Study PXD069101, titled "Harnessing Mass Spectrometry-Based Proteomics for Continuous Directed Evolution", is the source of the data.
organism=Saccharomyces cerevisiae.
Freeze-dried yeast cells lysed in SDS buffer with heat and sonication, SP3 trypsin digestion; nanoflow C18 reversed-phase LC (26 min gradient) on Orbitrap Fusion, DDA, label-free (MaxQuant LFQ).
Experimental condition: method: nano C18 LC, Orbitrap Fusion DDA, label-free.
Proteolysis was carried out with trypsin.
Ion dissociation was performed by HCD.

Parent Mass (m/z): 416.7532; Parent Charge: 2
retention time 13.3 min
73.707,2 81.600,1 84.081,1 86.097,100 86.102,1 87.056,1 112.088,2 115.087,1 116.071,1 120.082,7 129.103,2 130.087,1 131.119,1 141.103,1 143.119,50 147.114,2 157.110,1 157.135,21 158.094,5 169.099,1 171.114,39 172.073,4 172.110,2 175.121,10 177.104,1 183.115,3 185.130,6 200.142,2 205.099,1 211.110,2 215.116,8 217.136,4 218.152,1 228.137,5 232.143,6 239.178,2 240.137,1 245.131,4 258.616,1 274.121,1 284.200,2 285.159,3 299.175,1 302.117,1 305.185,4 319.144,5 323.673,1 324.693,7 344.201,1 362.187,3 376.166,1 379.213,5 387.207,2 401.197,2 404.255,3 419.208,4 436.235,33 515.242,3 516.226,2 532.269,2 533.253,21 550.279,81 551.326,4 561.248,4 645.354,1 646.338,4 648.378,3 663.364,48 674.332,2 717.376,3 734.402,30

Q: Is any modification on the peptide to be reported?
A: No.

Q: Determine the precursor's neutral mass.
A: 831.492 Da; that is (m/z − 1.00728) times 2.

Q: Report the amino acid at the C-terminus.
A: K (lysine).

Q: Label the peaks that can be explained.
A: y1 at 147.114 | y2 at 218.152 | y3 at 305.185 | y4 at 404.255 | y5 at 551.326 | y6 at 648.378 | y6++ at 324.693 | b2 at 185.130 | y1-H2O at 129.103 | y1-NH3 at 130.087 | y2-H2O at 200.142 | a2 at 157.135 | PFV internal at 344.201 | K-NH3 immonium at 84.081 | L/I immonium at 86.097 | F immonium at 120.082

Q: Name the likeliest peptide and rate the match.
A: {"LAPFVSAK": 0.99}

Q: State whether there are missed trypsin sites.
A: No missed sites.